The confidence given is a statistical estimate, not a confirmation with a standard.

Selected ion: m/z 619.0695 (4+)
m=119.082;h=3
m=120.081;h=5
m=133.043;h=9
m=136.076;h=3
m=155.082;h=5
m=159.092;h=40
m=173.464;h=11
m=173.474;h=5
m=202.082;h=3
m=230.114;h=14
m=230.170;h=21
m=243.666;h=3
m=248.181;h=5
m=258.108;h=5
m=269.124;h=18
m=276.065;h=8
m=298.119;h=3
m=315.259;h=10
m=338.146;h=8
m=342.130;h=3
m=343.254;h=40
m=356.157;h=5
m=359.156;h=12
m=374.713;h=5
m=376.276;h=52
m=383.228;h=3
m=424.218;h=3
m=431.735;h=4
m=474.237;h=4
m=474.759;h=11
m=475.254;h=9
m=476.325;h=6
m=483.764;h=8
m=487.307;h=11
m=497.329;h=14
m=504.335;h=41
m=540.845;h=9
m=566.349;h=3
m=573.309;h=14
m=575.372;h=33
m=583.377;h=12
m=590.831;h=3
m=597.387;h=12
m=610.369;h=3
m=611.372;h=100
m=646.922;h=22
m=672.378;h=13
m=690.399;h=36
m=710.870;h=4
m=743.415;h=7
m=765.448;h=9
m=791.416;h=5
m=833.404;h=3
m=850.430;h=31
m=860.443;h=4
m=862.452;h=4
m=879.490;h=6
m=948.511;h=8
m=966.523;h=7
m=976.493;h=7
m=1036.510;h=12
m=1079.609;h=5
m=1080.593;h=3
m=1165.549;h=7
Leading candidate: [TMT6plex]-IPGNPGNSITQEWC[Carbamidomethyl]DAQK[TMT6plex] (near certain)
Chemical formula: C101[13C]8H171N27[15N]2O34S; Mass error: +0.6 ppm; Share of listed intensity explained: 73%; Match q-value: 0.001; Organism: Chaetomium thermophilum; Precursor neutral mass: 2472.249 Da; Order not fixed by the main ion series: P2-G3, P5-G6, T10-Q11
Peak assignments:
* 376.276 = y1
* 504.335 = y2
* 575.372 = y3
* 690.399 = y4
* 850.430 = y5
* 1036.510 = y6
* 1165.549 = y7
* 343.254 = b1
* 497.329 = b3
* 611.372 = b4
* 765.448 = b6
* 879.490 = b7
* 966.523 = b8
* 1079.609 = b9
* 487.307 = y2-NH3
* 833.404 = y5-NH3
* 948.511 = b8-H2O
* 315.259 = a1
* 583.377 = a4
* 155.082 = internal PG
* 202.082 = internal NS
* 230.114 = internal TQ
* 258.108 = internal QE
* 269.124 = internal PGN
* 276.065 = internal C[Carbamidomethyl]D
* 356.157 = internal PGNS
* 359.156 = internal TQE
* 133.043 = immonium C(cam)
* 159.092 = immonium W
* 230.170 = tag ion

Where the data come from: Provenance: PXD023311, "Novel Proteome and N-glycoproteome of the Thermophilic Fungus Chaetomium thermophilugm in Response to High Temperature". Biological source: Thermochaetoides thermophila. Protease for the digest: trypsin. The measurements used Q Exactive Plus as the mass spectrometer and HCD for fragmentation.